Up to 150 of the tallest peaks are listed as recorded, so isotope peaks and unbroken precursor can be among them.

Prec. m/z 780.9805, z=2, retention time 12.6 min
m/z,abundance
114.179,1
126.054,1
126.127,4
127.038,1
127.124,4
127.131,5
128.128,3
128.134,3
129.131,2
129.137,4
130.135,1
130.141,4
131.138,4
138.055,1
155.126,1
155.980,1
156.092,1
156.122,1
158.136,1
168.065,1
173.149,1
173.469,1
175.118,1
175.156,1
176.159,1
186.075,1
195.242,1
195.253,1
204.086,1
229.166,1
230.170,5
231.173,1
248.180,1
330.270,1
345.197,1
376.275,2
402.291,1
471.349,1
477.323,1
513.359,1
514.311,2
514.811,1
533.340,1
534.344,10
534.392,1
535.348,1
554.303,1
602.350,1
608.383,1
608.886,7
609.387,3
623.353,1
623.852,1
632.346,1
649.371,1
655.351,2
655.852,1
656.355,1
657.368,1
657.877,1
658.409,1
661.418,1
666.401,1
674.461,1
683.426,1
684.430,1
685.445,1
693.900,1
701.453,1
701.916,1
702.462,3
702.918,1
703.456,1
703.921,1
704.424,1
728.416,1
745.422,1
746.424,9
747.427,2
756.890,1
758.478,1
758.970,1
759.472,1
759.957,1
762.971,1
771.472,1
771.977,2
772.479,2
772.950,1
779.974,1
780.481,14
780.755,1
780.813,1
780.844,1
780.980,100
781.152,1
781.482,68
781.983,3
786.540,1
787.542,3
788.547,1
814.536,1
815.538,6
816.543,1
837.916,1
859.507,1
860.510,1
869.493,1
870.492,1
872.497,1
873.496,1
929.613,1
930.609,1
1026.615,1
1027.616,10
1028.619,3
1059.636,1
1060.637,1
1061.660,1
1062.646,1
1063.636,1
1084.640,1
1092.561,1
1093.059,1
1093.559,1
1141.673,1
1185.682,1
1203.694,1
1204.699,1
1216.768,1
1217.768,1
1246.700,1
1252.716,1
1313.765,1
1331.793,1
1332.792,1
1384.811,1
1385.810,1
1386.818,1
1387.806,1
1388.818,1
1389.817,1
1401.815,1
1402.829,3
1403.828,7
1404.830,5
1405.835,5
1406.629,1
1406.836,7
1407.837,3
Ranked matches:
#1 (tmt)-DK(tmt)IPDGTK(tmt) | secure, 99%
Calculated mass: 1559.9491 Da; Precursor mass error: -1.7 ppm; Matched intensity: 76%; Cleavages seen: 7 of 7; Protein match: threonine--tRNA ligase (CTHT_0048800, G0SB41); Organism: Chaetomium thermophilum
Assignments:
126.127 → reporter
127.124 → reporter
127.131 → reporter
128.128 → reporter
128.134 → reporter
129.131 → reporter
129.137 → reporter
130.135 → reporter
130.141 → reporter
131.138 → reporter
230.170 → tag ion
231.173 → tag ion iso1
345.197 → b1
376.275 → y1
471.349 → int(K(tmt)I)
477.323 → y2
514.311 → b5(2+)
514.811 → b5(2+) iso1
534.344 → y3
535.348 → y3 iso1
608.886 → y7(2+)
609.387 → y7(2+) iso1
632.346 → y4-NH3
649.371 → y4
674.461 → a2
683.426 → int(K(tmt)IPD)
684.430 → int(K(tmt)IPD) iso1
728.416 → y5-H2O
746.424 → y5
747.427 → y5 iso1
771.977 → prec-H2O(2+)
772.479 → prec-H2O(2+) iso1
780.980 → prec(2+)
781.482 → prec(2+) iso1
781.983 → prec(2+) iso2
787.542 → a3
788.547 → a3 iso1
815.538 → b3
816.543 → b3 iso1
859.507 → y6
860.510 → y6 iso1
1027.616 → b5
1028.619 → b5 iso1
1084.640 → b6
1185.682 → b7
1216.768 → y7
1217.768 → y7 iso1

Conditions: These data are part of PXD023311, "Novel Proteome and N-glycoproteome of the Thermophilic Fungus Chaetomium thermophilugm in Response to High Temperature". Sample origin: Thermochaetoides thermophila. Conditions of this sample: strain: CGMCC 3.17990; material: mycelium; medium: CCM medium; time: 3 days growth; temperature: 30, 50 and 55 °C mixed in one TMT set; fraction: 1. Cleaved with trypsin. The mass spectrometer used was Q Exactive Plus, with HCD as the fragmentation method.